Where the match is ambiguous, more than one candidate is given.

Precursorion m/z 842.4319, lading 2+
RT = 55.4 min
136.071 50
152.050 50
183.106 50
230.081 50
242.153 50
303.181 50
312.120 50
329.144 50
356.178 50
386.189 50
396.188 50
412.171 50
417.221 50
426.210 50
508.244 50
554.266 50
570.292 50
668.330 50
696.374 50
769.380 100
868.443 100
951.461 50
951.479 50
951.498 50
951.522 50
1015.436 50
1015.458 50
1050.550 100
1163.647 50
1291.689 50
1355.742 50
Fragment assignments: 303.181 is y(3) +AGR, 417.221 is y(4) +N, 668.330 is y(7) +GGH, 769.380 is y(8) +T, 868.443 is y(9) +V, 1015.458 is y(10) +M(ox), 508.244 is y(10) 2+, 230.081 is b(2) +ND, 329.144 is b(3) +V, 570.292 is b(6) +GAL, 426.210 is y(9)-NH3 2+, 951.479 is y(10)-CH4SO, 1050.550 is y(11)-CH4SO, 1291.689 is y(14)-CH4SO, 312.120 is b(3)-NH3, 242.153 is int GAL
Top candidate: NDVGALVM(ox)VTGGHNAGR
Assignment confidence: 0.99
PTMs: oxidation on M8; Error: +19.8 ppm; Share of listed intensity explained: 56%; Bonds covered: 9 of 16; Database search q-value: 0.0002; From protein: 40S ribosomal protein S4 (CHLRE_06g308250v5, A8IMP6); Organism: Chlamydomonas reinhardtii; Observed mass: 1682.849 Da; Order not shown by the fragments: N1-D2, G4-L6, G11-H13, A15-R17

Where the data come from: Sample from Chlamydomonas reinhardtii. The protease used was trypsin. Source instrument: TripleTOF 5600.